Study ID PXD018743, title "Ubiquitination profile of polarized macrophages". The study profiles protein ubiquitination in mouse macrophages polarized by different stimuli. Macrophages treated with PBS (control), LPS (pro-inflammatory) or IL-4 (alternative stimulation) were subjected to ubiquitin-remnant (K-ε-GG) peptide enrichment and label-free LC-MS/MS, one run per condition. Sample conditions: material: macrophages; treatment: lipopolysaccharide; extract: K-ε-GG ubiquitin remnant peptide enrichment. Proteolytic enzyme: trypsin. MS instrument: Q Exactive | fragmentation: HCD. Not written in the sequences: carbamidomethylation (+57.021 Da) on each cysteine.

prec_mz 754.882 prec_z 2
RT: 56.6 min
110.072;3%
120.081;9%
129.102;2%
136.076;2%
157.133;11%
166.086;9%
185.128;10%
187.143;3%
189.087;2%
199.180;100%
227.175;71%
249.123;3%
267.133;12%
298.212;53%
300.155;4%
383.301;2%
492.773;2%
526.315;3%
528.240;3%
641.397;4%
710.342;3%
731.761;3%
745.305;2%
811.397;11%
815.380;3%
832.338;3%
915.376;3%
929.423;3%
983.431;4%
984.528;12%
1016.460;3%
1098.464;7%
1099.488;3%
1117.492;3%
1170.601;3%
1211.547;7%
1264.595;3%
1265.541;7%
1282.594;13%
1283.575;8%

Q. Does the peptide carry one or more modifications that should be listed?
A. Affirmative: a diglycine remnant of ubiquitin on K9.

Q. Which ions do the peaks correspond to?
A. 166.086: y1; 267.133: y2; 710.342: y5; 811.397: y6; 983.431: y8; 1098.464: y9; 1211.547: y10; 1282.594: y11; 227.175: b2; 298.212: b3; 526.315: b5; 249.123: y2-H2O; 1264.595: y11-H2O; 1265.541: y11-NH3; 199.180: a2; 157.133: internal-IA-CO; 185.128: internal-IA; 189.087: internal-ST; 300.155: internal-ALD; 120.081: imm F

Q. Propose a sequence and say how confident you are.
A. IIALDGDTK(gg)NSTF
Conf.: 0.99
Next best: -

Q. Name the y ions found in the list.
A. y1, y2, y5, y6, y8, y9, y10 and y11.

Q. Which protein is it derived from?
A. Transketolase (Tkt, P40142), residues 335 to 347.

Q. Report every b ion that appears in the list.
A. b2, b3 and b5.

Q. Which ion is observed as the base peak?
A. The peak at m/z 199.180 is a2: the first 2 residues (II), charge 1+, minus CO.